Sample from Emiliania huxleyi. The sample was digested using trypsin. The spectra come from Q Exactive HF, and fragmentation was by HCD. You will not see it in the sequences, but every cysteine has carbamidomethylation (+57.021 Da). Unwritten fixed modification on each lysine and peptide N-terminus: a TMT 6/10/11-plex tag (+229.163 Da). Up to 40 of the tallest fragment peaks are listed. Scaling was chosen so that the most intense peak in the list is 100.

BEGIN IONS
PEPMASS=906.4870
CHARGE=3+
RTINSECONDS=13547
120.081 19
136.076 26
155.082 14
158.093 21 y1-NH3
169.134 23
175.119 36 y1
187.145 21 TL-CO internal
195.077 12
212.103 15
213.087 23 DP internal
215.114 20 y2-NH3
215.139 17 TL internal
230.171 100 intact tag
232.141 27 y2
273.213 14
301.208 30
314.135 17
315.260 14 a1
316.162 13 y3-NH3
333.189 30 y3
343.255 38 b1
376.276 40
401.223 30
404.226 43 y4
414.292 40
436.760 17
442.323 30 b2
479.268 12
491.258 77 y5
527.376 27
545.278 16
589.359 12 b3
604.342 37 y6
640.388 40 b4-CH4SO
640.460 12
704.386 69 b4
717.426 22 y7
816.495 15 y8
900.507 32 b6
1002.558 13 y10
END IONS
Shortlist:
  LVM(ox)DPVGGGATETLEADVILSATGR (confidence 90%)
Modifications: oxidation on M3
Explained intensity: 67%
Residues the ladder does not order: P5-V6, G7-E15, A16-D17